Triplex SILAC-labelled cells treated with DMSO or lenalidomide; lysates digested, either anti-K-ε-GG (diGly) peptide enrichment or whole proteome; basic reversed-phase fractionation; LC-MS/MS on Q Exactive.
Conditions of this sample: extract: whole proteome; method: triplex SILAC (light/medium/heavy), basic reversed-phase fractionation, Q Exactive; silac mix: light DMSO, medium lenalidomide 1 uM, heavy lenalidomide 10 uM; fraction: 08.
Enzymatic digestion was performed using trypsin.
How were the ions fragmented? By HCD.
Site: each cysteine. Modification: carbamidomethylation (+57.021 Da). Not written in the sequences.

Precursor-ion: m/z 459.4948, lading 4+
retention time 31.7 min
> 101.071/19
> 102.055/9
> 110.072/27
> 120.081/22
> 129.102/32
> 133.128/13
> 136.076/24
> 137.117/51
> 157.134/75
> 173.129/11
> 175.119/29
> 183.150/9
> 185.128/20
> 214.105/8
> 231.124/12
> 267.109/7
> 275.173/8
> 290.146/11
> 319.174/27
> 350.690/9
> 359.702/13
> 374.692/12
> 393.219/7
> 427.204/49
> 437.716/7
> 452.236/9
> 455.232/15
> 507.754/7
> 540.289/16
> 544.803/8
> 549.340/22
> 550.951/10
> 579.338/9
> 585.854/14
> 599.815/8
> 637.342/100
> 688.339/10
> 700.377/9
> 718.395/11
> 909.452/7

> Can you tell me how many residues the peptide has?
Residue count: 16.

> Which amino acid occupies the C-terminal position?
Arginine [R].

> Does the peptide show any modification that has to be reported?
None.

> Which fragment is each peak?
637.342: y5+
157.134: a2+
427.204: y3+
175.119: y1+
319.174: y5++
110.072: H immonium
120.081: F immonium
185.128: b2+
101.071: Q immonium
540.289: y4+
455.232: y8++
374.692: y6-NH3++
290.146: y2+
688.339: y12++
550.951: y14+++
102.055: E immonium
579.338: b5-H2O+
599.815: b11++
214.105: y3++
909.452: y8+
267.109: HE internal

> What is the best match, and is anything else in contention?
ALFKHESLGSQPLHDR, probability 99%

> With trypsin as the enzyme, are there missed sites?
1 in total, after K4.

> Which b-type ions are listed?
b2 and b11.

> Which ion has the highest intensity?
That's y5+ at m/z 637.342, in other words the last 5 residues (PLHDR), charge 1+.

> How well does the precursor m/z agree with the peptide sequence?
Error +0.8 ppm vs. calculated m/z 459.4944.